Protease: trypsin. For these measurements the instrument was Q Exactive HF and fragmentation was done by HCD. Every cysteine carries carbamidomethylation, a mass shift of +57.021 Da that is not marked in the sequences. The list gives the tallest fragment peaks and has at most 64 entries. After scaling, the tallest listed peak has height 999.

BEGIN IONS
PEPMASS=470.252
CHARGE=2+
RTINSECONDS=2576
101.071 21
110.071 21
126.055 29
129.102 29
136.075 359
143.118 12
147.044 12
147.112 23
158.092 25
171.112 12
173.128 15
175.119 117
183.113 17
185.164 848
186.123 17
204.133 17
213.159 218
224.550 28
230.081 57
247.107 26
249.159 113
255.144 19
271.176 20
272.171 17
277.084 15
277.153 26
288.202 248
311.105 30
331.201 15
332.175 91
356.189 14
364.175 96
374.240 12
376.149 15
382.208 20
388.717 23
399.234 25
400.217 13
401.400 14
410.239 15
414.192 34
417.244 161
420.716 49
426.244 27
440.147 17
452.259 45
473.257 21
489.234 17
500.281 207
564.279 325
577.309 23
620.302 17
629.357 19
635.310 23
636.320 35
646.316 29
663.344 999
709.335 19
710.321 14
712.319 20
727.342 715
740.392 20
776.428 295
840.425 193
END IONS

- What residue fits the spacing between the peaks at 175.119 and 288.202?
  They sit 113.083 apart, and that matches leucine or isoleucine (L/I) (residue mass 113.084).

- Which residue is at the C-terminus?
  R = arginine.

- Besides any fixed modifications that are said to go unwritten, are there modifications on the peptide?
  Yes. Modification(s): oxidation on M4.

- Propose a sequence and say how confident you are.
  VLYM(ox)EIR (high)

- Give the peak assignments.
  663.344 -> y5-64, 185.164 -> a2, 727.342 -> y5, 136.075 -> Imm-Y, 564.279 -> y4, 776.428 -> y6-64, 288.202 -> y2, 213.159 -> b2, 500.281 -> y4-64, 840.425 -> y6, 417.244 -> y3, 175.119 -> y1, 249.159 -> internal LY-28, 364.175 -> y5(2+), 332.175 -> y5-64(2+), 420.716 -> y6(2+), 311.105 -> internal YM(ox), 277.153 -> internal LY, 399.234 -> y3-18, 158.092 -> y1-17, 388.717 -> y6-64(2+), 271.176 -> y2-17, 709.335 -> y5-18, 440.147 -> internal YM(ox)E, 277.084 -> internal M(ox)E, 710.321 -> y5-17, 400.217 -> y3-17

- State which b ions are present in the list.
  b2.

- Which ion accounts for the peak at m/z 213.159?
  m/z 213.159 = b2; the first 2 residues (VL), charge 1+.